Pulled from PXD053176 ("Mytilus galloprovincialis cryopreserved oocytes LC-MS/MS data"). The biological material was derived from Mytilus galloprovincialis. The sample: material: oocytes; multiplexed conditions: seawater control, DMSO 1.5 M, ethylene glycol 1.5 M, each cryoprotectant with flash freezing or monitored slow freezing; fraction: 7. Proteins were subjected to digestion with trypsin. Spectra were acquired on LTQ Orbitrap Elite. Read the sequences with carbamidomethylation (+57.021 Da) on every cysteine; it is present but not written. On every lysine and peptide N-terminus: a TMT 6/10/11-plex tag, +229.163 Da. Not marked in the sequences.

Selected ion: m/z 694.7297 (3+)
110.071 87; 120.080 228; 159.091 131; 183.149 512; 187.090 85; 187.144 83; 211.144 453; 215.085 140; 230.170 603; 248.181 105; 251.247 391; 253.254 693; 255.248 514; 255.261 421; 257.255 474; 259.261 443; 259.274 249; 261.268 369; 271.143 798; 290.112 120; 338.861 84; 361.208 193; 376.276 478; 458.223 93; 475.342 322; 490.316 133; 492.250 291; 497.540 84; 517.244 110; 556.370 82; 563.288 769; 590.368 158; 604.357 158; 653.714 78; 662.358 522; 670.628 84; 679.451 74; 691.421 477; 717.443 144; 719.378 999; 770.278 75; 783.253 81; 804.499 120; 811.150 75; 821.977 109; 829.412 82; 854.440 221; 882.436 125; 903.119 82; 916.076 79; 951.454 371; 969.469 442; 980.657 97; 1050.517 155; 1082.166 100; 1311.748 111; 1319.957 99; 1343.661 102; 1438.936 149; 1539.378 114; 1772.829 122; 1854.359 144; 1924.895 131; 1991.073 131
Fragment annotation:
y1 +K: 376.28
y2 +V: 475.34
y3 +D: 590.37
y4 +T: 691.42
y5 +I: 804.50
b1 +M: 361.21
b2 +M: 492.25
b3 +A: 563.29
b4 +V: 662.36
b5 +G: 719.38
b6 +Y: 882.44
b7 +S: 969.47
b7-18: 951.45
b8-18: 1050.52
a6: 854.44
tag ion: 230.17
Peptide candidates:
1) MMAVGYSVPLITDVK | secure, 99%
Modifications: only the fixed ones
Chemical formula: C89[13C]8H162N18[15N]2O25S2
Calculated monoisotopic mass: 2081.1671 Da
Precursor error: +0.1 ppm
Matched intensity: 40%
Bonds covered: 12 of 14
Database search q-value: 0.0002
Taxon: Mytilus galloprovincialis
Residues the ladder does not order: V8-L10